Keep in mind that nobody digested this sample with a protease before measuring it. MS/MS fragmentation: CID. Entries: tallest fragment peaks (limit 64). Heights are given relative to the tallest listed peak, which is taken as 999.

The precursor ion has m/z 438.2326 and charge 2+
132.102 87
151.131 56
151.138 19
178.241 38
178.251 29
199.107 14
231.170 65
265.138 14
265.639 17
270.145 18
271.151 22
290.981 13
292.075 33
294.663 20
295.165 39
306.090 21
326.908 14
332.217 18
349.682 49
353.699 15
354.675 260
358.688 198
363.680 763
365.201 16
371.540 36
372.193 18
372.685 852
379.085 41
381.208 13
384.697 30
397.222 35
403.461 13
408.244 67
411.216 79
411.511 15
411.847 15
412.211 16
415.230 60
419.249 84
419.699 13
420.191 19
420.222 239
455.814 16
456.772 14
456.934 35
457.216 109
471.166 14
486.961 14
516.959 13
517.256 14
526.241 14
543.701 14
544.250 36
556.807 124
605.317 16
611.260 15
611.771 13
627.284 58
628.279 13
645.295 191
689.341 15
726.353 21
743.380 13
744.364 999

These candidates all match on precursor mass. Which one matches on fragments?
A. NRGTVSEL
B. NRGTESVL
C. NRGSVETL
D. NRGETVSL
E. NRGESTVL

E, peptide NRGESTVL. Matched b and y fragment ions: 6 for A, 8 for B, 6 for C, 8 for D and 12 for E.

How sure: 99%
Interpreted peaks: 744.364 b7, 372.685 b7++, 363.680 b7-H2O++, 645.295 b6, 457.216 b4, 132.102 y1, 419.249 y4, 231.170 y2, 627.284 b6-H2O, 544.250 b5, 271.151 b2, 726.353 b7-H2O, 332.217 y3, 605.317 y6, 526.241 b5-H2O, 381.208 y7++